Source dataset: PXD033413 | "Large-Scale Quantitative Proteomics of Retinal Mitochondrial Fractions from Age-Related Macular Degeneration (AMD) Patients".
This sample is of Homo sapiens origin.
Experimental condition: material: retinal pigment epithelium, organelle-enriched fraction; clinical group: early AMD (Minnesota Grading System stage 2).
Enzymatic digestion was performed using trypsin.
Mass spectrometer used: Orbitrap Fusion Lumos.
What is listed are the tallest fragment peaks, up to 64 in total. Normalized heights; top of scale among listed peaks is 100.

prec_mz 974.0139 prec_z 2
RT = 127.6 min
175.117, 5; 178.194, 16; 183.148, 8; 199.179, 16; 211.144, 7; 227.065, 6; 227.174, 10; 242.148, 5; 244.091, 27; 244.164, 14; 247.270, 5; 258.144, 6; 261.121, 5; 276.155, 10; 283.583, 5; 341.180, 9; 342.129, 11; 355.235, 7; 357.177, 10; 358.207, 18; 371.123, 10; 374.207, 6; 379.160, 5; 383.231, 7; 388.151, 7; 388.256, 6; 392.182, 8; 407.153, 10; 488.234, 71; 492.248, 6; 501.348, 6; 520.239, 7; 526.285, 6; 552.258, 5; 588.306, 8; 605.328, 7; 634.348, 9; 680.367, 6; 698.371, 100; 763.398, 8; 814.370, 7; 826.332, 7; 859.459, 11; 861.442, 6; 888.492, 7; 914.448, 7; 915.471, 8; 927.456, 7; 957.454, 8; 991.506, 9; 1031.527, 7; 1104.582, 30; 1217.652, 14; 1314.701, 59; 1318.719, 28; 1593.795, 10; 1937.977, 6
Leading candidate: LLQDYPITDVC[+57.0215]QILQK [confident, 99%]
Modifications: carbamidomethylation on C11
Formula: C87H143N21O27S
Error: -2.6 ppm
Cleavages seen: 8 of 15
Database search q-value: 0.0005
Protein: TBC1 domain family member 13 (TBC1D13, Q9NVG8)
Protein positions: 377-392
Organism: Homo sapiens
Fragment matches:
- a2, 199.179
- b2, 227.174
- y2-NH3, 258.144
- b3, 355.235
- internal LQD, 357.177
- internal YPI, 374.207
- y3, 388.256
- internal QDY, 407.153
- y4, 501.348
- internal LQDY, 520.239
- internal PITDV, 526.285
- y7, 888.492
- y9, 1104.582
- y10, 1217.652
- y11, 1314.701